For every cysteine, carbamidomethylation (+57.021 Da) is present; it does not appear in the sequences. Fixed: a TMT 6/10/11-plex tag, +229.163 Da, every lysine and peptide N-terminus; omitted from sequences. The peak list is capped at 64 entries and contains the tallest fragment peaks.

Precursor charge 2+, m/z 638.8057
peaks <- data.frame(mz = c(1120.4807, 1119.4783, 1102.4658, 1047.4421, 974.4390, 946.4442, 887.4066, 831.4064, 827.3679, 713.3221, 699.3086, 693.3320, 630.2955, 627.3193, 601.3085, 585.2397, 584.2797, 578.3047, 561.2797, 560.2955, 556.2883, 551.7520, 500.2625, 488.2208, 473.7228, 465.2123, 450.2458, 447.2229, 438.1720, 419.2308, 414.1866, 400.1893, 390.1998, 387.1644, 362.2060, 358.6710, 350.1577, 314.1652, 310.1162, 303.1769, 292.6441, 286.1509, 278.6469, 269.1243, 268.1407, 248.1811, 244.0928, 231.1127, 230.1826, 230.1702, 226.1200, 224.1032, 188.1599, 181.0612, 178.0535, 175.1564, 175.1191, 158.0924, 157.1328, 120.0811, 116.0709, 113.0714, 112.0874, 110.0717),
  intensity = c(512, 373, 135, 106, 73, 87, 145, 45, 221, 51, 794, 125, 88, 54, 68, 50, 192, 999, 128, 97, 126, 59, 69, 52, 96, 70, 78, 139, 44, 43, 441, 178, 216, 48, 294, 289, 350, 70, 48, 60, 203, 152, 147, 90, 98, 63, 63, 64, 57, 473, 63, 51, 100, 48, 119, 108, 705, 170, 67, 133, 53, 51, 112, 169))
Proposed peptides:
1. CGHDQFQR, very high
Modifications: only the fixed ones
Elemental formula: C50[13C]4H82N17[15N]O16S
Theoretical neutral mass: 1275.5981 Da
Matched intensity: 65%
Bonds covered: 7 of 7
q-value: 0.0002
Precursor neutral mass: 1275.597 Da
Peak assignments: 578.3047 [y4+], 699.3086 [b4+], 175.1191 [y1+], 230.1702 [whole tag], 414.1866 [b5++], 350.1577 [b4++], 362.2060 [a1+], 827.3679 [b5+], 390.1998 [b1+], 584.2797 [b3+], 158.0924 [y1-NH3+], 110.0717 [H immonium], 286.1509 [y2-NH3+], 887.4066 [y7+], 447.2229 [b2+], 120.0811 [F immonium], 561.2797 [y4-NH3+], 556.2883 [a3+], 693.3320 [y5+], 112.0874 [R-NH3 immonium], 560.2955 [y4-H2O+], 630.2955 [parent-NH3++], 946.4442 [a6+], 450.2458 [y3+], 974.4390 [b6+], 244.0928 [internal-DQ], 303.1769 [y2+], 551.7520 [b7++], 310.1162 [internal-GHD], 438.1720 [internal-GHDQ], 419.2308 [a2+]

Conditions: Protein cleavage by trypsin.